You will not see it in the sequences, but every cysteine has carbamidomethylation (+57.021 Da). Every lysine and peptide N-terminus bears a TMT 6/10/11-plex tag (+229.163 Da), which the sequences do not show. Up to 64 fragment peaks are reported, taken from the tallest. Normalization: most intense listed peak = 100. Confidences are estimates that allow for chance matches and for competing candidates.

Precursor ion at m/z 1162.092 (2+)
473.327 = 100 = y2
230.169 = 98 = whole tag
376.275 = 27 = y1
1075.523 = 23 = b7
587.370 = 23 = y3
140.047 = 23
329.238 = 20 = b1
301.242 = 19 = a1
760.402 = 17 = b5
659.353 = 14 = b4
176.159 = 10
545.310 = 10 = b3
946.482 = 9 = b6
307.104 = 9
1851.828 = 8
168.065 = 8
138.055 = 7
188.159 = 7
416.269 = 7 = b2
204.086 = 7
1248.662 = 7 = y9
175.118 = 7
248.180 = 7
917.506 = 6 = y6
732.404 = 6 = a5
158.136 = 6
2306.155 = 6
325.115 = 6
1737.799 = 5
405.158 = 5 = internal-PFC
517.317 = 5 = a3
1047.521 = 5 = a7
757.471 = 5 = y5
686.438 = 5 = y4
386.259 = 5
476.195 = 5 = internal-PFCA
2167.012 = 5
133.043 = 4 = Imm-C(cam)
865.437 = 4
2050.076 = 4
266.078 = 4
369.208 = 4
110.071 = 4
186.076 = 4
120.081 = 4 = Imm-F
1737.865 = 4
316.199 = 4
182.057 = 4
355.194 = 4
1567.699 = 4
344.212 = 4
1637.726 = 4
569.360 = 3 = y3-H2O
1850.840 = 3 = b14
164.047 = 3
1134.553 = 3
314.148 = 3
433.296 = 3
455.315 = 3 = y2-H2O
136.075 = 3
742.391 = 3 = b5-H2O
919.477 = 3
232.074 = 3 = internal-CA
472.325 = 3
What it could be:
1. VSENTWESPFCAVNPK: firm
Mods: only the fixed ones; Share of listed intensity explained: 69%; Backbone bonds with an ion: 13 of 15; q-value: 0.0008; Taxon: Nematostella vectensis; Order taken from the database: S8-F10

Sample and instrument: In terms of species, the sample is from Nematostella vectensis. Conditions of this sample: material: decellularized mesoglea (extracellular matrix). Enzyme: trypsin. The peptides were measured on Q Exactive.